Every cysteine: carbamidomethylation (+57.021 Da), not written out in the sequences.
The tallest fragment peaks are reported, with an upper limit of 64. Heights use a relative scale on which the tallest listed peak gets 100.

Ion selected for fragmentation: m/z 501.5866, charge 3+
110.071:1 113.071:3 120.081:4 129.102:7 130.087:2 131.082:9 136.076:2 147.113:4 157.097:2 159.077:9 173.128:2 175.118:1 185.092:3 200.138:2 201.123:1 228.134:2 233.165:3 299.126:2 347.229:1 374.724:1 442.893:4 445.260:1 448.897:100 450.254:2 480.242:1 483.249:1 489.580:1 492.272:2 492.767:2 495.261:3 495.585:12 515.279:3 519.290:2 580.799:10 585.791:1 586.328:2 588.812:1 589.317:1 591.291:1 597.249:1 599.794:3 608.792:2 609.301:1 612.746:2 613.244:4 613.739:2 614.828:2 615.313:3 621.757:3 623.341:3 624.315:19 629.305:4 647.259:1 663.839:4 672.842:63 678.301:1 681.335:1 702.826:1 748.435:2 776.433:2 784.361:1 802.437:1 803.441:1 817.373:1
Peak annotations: 147.113 (y_1); 347.229 (y_3); 748.435 (y_6); 374.724 (y_6++); 515.279 (y_9++); 580.799 (y_10++); 624.315 (y_11++); 672.842 (y_12++); 448.897 (y_12+++); 159.077 (b_2); 129.102 (y_1-H2O); 130.087 (y_1-NH3); 615.313 (y_11-H2O++); 663.839 (y_12-H2O++); 131.082 (a_2); 228.134 (a_3); 495.585 (precursor-H2O+++); 157.097 (int(PS-CO)); 173.128 (int(IS-CO)); 185.092 (int(PS)); 201.123 (int(IS)); 597.249 (int(PSMSGH)); 110.071 (imm H)
Peptide matches:
1. GTPSMSGHCKISLK, 99%
Mods: only the fixed ones; Molecular formula: C62H107N19O20S2; Monoisotopic mass: 1501.7381 Da; Error: -0.1 ppm; Share of listed intensity explained: 76%; Backbone bonds with an ion: 7 of 13; Order taken from the database: G1-T2, S6-H8, C9-I11, S12-L13

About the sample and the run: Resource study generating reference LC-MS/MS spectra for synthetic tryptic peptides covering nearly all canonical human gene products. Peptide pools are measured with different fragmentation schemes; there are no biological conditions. Experimental condition: run type: standard. The experiment used HCD for fragmentation. Source: synthetic peptides.